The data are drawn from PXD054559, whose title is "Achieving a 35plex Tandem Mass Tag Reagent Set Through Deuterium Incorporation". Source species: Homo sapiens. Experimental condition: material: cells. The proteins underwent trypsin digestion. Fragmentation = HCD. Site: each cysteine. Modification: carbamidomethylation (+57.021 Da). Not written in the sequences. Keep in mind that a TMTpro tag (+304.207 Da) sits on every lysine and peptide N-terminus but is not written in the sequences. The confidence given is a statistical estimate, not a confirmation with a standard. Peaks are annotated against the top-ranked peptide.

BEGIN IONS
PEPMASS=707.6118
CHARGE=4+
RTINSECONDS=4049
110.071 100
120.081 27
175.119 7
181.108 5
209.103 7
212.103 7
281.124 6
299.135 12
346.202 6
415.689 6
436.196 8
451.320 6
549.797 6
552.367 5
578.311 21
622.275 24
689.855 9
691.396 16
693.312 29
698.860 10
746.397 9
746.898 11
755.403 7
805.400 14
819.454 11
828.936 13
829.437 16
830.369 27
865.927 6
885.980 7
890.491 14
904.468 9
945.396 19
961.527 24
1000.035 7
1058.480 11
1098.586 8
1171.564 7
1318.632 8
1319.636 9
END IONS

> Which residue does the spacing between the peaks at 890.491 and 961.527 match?
With a residue mass of 71.037, alanine (A) matches the gap of 71.036.

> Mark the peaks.
immonium H	110.071
immonium F	120.081
y1+	175.119
internal AH-CO	181.108
internal AH	209.103
internal PN	212.103
internal PNS-H2O	281.124
internal PNS	299.135
y6++	415.689
y3+	436.196
b8++	549.797
b3+	578.311
y4+	622.275
b11-H2O++	689.855
b4+	691.396
y5+	693.312
b11++	698.860
b12-H2O++	746.397
b12-H2O++ M+1	746.898
b12++	755.403
b5+	819.454
b13++	828.936
b13++ M+1	829.437
y6+	830.369
b6+	890.491
y7+	945.396
b7+	961.527
y8+	1058.480
b8+	1098.586
y9+	1171.564
y10+	1318.632
y10+ M+1	1319.636

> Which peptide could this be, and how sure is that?
ESGLQAAHPNSIFLIDHAWTCR (almost certain)